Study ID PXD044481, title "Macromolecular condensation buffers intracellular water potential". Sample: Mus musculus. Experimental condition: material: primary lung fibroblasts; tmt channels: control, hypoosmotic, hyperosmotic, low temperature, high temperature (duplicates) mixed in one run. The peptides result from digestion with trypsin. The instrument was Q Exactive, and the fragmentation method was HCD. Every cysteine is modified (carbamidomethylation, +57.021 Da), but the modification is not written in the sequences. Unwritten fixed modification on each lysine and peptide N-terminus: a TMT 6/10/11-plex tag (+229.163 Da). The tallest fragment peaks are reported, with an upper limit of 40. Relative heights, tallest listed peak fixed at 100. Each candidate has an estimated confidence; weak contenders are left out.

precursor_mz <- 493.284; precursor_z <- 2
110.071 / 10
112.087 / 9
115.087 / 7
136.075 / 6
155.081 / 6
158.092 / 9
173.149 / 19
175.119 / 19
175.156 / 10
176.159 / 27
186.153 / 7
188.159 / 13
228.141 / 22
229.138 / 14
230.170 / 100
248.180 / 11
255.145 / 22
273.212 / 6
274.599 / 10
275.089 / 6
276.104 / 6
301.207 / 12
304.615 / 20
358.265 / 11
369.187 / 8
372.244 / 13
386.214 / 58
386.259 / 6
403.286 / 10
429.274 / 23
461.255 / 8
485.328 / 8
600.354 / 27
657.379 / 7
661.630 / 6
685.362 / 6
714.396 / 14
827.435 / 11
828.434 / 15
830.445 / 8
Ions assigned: 175.119 = y1, 386.214 = y4, 685.362 = y7, 301.207 = b1, 372.244 = b2, 485.328 = b3, 600.354 = b4, 657.379 = b5, 714.396 = b6, 158.092 = y1-17, 255.145 = y2-17, 369.187 = y4-17, 273.212 = a1, 112.087 = imm R-17, 230.170 = whole tag
Call: AALDGGPR
Confidence: 99%
Modified residues: only the fixed ones
Intensity explained: 52%
Bonds covered: 7 of 7
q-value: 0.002
Source protein: AP-5 complex subunit beta-1 (Ap5b1, Q3TAP4)
Residues whose order the peaks leave open: none